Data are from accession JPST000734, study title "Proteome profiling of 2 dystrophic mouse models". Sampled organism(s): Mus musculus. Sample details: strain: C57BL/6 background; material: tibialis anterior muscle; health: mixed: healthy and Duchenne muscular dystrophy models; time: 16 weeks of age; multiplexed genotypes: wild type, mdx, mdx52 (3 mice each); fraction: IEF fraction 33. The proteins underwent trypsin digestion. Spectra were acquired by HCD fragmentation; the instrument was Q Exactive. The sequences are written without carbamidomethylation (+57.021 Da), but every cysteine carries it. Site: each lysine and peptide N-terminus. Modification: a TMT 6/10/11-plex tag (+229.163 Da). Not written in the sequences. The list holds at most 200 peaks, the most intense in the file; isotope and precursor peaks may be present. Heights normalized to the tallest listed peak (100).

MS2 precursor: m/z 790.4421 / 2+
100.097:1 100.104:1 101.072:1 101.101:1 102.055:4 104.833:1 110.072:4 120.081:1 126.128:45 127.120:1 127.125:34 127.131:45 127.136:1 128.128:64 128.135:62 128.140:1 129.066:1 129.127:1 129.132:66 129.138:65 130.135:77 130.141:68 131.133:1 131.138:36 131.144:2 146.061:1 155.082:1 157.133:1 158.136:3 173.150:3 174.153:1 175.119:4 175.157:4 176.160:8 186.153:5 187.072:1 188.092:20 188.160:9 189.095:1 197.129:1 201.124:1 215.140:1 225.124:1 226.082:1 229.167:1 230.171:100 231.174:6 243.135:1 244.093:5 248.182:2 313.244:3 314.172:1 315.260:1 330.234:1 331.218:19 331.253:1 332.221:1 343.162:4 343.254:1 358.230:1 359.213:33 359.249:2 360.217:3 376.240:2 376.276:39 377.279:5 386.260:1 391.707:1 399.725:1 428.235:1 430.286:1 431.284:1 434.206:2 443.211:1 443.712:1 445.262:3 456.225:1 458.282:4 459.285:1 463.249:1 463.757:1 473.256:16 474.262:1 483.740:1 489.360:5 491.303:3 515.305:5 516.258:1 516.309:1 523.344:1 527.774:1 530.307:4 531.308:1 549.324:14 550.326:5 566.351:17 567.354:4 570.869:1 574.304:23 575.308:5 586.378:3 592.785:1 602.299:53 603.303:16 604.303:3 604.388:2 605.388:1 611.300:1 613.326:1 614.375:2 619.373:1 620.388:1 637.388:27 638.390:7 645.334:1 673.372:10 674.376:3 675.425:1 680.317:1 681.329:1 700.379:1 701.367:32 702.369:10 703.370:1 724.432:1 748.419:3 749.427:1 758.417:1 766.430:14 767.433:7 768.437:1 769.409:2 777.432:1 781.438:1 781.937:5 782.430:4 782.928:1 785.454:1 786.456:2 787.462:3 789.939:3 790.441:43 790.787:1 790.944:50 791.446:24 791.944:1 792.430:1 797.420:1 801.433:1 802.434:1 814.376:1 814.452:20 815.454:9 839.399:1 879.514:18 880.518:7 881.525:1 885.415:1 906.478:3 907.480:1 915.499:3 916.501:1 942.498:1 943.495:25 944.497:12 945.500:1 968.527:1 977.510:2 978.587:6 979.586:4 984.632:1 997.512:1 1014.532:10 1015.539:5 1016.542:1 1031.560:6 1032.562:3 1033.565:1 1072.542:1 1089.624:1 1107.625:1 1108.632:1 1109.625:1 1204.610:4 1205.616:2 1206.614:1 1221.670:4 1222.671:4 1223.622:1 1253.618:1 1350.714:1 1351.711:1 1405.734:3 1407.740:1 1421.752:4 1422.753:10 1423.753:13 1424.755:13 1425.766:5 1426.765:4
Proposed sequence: ENEVLEAW[Trp->Kynurenin]K, fairly high
Modifications: oxidation to kynurenine on W8
Chemical formula: C65[13C]8H116N14[15N]2O22
Theoretical neutral mass: 1578.8659 Da
Precursor error: +2.4 ppm
Explained intensity: 84%
Protein: Spectrin beta chain, non-erythrocytic 1 (Sptbn1, Q62261)
Protein positions: 1886-1894
Taxon: Mus musculus
Residues whose order the peaks leave open: none
Annotated peaks: cleaved tag = 230.171 | reporter = 130.135 | reporter = 130.141 | reporter = 129.132 | reporter = 129.138 | reporter = 128.128 | reporter = 128.135 | b(3)+ = 602.299 | parent++ isotope = 790.944 | reporter = 127.131 | reporter = 126.128 | parent++ = 790.441 | y(1)+ = 376.276 | reporter = 131.138 | reporter = 127.125 | b(1)+ = 359.213 | b(4)+ = 701.367 | y(3)+ = 637.388 | b(6)+ = 943.495 | parent++ 2nd isotope = 791.446 | a(3)+ = 574.304 | b(5)+ = 814.452 | a(1)+ = 331.218 | y(5)+ = 879.514 | y(2)+ = 566.351 | b(2)+ = 473.256 | b(3)+ isotope = 603.303 | y(2)-NH3+ = 549.324 | y(4)+ = 766.430 | b(6)+ isotope = 944.497 | b(7)+ = 1014.532 | a(4)+ = 673.372 | b(4)+ isotope = 702.369 | b(5)+ isotope = 815.454 | y(4)+ isotope = 767.433 | y(3)+ isotope = 638.390 | y(5)+ isotope = 880.518 | y(6)+ = 978.587 | cleaved tag isotope = 231.174 | a(3)+ isotope = 575.308 | b(7)+ isotope = 1015.539 | y(1)+ isotope = 377.279 | int(NE) = 244.093 | y(2)-NH3+ isotope = 550.326 | y(6)+ isotope = 979.586 | int(NEV) = 343.162 | y(8)+ = 1221.670 | y(8)+ isotope = 1222.671 | y(2)+ isotope = 567.354 | imm(E) = 102.055 | b(8)+ = 1204.610 | a(2)+ = 445.262 | a(6)+ = 915.499 | b(1)+ isotope = 360.217 | y(4)-H2O+ = 748.419 | a(4)+ isotope = 674.376 | b(3)+ 2nd isotope = 604.303 | a(5)+ = 786.456 | b(8)+ isotope = 1205.616 | y(1)-NH3+ = 359.249 | reporter = 131.144 | a(6)+ isotope = 916.501 | a(1)+ isotope = 332.221 | parent++ 3rd isotope = 791.944 | int(LE) = 243.135 | reporter = 128.140 | reporter = 129.127 | b(4)+ 2nd isotope = 703.370 | parent-H2O++ = 781.438 | b(2)+ isotope = 474.262 | y(7)+ isotope = 1108.632 | reporter = 131.133 | b(6)+ 2nd isotope = 945.500 | y(7)+ = 1107.625 | b(7)+ 2nd isotope = 1016.542 | reporter = 127.120 | y(3)-H2O+ = 619.373 | b(8)+ 2nd isotope = 1206.614 | y(5)+ 2nd isotope = 881.525 | int(NE-H2O) = 226.082 | y(4)+ 2nd isotope = 768.437 | y(7)-H2O+ = 1089.624 | reporter = 127.136 | int(LE-H2O) = 225.124 | int(LE-CO) = 215.140 | y(4)-H2O+ isotope = 749.427 | b(5)-NH3+ = 797.420 | b(7)-NH3+ = 997.512 | int(LEA) = 314.172